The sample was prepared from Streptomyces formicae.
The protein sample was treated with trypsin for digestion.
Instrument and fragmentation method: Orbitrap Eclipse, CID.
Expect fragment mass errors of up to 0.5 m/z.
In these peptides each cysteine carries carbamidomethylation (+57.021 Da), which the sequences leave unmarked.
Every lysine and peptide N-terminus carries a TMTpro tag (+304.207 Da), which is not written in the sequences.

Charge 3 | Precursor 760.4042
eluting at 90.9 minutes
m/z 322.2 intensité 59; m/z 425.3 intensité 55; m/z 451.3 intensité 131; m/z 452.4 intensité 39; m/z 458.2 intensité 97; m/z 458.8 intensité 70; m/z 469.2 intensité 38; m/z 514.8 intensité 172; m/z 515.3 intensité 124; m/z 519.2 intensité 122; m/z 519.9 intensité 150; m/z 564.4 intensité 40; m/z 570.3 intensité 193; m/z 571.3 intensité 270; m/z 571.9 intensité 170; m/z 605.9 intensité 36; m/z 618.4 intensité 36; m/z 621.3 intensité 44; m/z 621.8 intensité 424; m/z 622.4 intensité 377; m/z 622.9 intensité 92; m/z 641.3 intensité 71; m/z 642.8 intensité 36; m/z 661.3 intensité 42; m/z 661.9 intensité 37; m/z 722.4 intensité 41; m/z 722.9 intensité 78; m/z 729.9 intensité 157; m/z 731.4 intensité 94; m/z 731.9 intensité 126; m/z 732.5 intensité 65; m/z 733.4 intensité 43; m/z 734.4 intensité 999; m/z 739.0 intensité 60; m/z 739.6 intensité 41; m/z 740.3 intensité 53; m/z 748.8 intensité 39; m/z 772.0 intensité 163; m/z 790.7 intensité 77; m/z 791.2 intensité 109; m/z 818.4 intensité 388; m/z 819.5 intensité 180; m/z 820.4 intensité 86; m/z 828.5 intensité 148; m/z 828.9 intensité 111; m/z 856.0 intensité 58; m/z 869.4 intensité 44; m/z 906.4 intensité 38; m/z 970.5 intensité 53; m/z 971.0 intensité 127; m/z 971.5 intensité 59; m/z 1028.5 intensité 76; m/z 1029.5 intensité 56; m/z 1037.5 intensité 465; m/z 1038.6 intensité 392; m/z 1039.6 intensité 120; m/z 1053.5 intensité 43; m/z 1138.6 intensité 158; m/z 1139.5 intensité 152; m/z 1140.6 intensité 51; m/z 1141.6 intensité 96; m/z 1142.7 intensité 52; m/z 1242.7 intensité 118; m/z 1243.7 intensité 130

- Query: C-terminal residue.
  Arginine, written R.

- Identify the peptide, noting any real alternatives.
  - TPDAEPLLTPAEVATM(ox)FR 99%

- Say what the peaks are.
  m/z 322.2: y2
m/z 458.2: b6++
m/z 469.2: y3
m/z 514.8: b7++
m/z 519.2: y9++
m/z 570.3: y4
m/z 571.3: b8++
m/z 618.4: b3
m/z 621.8: b9++
m/z 641.3: y5
m/z 731.4: y13++
m/z 740.3: y6
m/z 818.4: b5
m/z 819.5: b5 M+1
m/z 869.4: y7
m/z 970.5: b16-H2O++
m/z 1028.5: b7
m/z 1029.5: b7 M+1
m/z 1037.5: y9
m/z 1138.6: y10
m/z 1141.6: b8
m/z 1142.7: b8 M+1
m/z 1242.7: b9

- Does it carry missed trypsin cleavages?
  Zero.

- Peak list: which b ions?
  b3, b5, b6, b7, b8 and b9.

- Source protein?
  Putative DNA-binding protein (KY5_3882c, A0A291QAS1), residues 5 to 22.